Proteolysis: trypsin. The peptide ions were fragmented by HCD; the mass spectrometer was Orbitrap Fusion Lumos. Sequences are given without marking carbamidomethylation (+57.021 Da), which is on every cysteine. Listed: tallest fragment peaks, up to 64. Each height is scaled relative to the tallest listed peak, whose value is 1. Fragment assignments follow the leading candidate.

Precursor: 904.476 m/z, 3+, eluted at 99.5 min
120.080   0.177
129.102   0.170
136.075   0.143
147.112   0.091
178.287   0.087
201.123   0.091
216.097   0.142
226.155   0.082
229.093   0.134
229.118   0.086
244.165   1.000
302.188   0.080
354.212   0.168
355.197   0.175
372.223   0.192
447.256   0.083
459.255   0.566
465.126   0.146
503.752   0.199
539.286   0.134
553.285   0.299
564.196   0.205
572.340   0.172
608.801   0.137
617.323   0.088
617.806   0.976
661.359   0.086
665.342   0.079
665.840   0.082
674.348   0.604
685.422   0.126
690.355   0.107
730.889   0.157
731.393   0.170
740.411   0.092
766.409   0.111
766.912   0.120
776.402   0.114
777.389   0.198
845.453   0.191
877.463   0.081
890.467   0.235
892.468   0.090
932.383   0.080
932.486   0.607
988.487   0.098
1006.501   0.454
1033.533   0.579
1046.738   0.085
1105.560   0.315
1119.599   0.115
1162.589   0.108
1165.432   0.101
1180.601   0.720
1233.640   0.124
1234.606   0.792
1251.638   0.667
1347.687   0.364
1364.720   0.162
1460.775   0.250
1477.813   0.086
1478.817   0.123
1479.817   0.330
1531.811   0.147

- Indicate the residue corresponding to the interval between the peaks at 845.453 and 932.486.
  The interval measures 87.033 and matches serine (S), residue mass 87.032.

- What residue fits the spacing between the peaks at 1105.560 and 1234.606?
  The separation is 129.046, consistent with glutamate (E) at residue mass 129.043.

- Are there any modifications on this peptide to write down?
  No, there is none to report.

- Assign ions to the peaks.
  147.11 = y1, 244.17 = y2, 372.22 = y3, 459.26 = y4, 572.34 = y5, 685.42 = y6, 845.45 = y7, 932.49 = y8, 1033.53 = y9, 1180.60 = y10, 1251.64 = y11, 1364.72 = y12, 1477.81 = y13, 229.09 = b2, 776.40 = b7, 1006.50 = b9, 503.75 = b9++, 1105.56 = b10, 553.29 = b10++, 1234.61 = b11, 617.81 = b11++, 1347.69 = b12, 674.35 = b12++, 1460.78 = b13, 730.89 = b13++, 1531.81 = b14, 766.41 = b14++, 890.47 = b16++, 129.10 = y1-H2O, 226.16 = y2-H2O, 354.21 = y3-H2O, 355.20 = y3-NH3, 1162.59 = y10-H2O, 617.32 = y11-H2O++, 988.49 = b9-H2O, 608.80 = b11-H2O++, 665.34 = b12-H2O++, 665.84 = b12-NH3++, 201.12 = internal LS, 216.10 = internal SQ, 229.12 = internal EV, 120.08 = immonium F, 731.39 = b13++ 13C, 766.91 = b14++ 13C, 1478.82 = y13 13C

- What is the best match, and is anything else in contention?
  NNPVHTLTEVELLAFTSCLLSQPK, probability 0.99

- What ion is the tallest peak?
  For m/z 244.165, the assignment is y2: the last 2 residues (PK), charge 1+.